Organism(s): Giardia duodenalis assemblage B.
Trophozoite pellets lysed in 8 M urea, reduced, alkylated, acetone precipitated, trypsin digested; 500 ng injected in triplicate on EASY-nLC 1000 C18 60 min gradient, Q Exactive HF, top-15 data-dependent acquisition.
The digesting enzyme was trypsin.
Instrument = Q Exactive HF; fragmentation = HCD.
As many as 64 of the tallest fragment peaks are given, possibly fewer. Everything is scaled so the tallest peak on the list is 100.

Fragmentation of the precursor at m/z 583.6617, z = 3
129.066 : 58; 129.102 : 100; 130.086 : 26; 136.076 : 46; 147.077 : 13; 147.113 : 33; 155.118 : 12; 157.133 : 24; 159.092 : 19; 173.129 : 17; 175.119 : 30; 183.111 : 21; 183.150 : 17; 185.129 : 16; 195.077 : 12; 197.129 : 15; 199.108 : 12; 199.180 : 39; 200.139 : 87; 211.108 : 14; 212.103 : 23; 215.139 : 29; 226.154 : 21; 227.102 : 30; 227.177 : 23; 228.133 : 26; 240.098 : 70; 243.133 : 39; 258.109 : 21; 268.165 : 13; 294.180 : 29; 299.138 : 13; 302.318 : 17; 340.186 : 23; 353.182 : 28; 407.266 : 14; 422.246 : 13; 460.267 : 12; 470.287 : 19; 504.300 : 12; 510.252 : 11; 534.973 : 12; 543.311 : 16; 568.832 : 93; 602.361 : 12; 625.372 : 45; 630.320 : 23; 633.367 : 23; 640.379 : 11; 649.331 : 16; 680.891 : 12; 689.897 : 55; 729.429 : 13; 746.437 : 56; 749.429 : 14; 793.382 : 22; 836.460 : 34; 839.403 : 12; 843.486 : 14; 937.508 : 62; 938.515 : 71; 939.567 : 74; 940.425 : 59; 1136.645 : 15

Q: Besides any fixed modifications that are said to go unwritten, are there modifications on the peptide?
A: No, there is none to report.

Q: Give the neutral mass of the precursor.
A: That works out to 1747.963 Da: (m/z − 1.00728) × 3.

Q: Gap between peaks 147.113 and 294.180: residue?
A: The gap is 147.067, which matches phenylalanine (F), residue mass 147.068.

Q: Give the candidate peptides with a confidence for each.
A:
- EQIELPLRHPELFK (confidence 99%)

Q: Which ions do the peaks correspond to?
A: y1 at 147.113; y2 at 294.180; y3 at 407.266; y5 at 633.367; y9 at 1136.645; y9++ at 568.832; y10++ at 625.372; y11++ at 689.897; y11+++ at 460.267; y12++ at 746.437; b2 at 258.109; y1-H2O at 129.102; y1-NH3 at 130.086; y11-H2O++ at 680.891; b2-H2O at 240.098; b3-H2O at 353.182; ELP internal at 340.186; PLRH internal at 504.300
Further peaks fit a co-eluting peptide: NLTSFVNTIR, charge 2, m/z 582.82; its peaks: y1 at 175.119; b2 at 228.133; y5 at 602.361; y6 at 749.429; y7 at 836.460; y8 at 937.508